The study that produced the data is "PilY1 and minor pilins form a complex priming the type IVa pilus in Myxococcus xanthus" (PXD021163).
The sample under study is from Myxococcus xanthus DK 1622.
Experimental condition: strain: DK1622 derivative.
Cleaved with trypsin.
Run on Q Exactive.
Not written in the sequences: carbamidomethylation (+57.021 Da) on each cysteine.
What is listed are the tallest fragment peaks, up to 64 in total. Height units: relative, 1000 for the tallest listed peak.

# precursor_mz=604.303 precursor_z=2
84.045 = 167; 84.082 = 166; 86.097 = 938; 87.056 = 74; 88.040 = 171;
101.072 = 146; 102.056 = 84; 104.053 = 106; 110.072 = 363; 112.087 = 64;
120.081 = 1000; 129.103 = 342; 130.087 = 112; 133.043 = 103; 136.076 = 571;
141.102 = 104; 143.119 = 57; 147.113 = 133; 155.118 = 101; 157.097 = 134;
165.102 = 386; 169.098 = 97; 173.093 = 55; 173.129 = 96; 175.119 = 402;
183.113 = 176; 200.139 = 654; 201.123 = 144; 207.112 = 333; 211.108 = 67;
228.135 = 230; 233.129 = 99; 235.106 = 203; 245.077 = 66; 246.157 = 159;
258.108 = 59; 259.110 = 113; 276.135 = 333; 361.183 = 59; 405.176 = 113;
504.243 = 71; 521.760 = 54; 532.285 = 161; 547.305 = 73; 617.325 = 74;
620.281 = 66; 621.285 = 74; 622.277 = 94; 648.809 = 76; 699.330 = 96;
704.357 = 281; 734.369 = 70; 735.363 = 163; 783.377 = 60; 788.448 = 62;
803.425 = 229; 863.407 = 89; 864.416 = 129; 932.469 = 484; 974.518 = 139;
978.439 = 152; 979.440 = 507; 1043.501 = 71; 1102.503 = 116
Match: FQEVSLEEAR, probability 0.99
Modified residues: none; Calculated mass: 1206.5881 Da; Bond coverage: 7 of 9; Source protein: Urea amidolyase-like protein (MXAN_1567, Q1DC04); Location: 268-277; Protein's organism: Myxococcus xanthus; Residues the ladder does not order: F1-Q2
Interpreted peaks: 175.119 [y1+], 246.157 [y2+], 617.325 [y5+], 803.425 [y7+], 932.469 [y8+], 276.135 [b2+], 405.176 [b3+], 504.243 [b4+], 704.357 [b6+], 1043.501 [y9-NH3+], 521.760 [y9-H2O++], 259.110 [b2-NH3+], 84.045 [immonium E-H2O], 86.097 [immonium L/I], 101.072 [immonium Q], 102.056 [immonium E], 112.087 [immonium R-NH3], 120.081 [immonium F]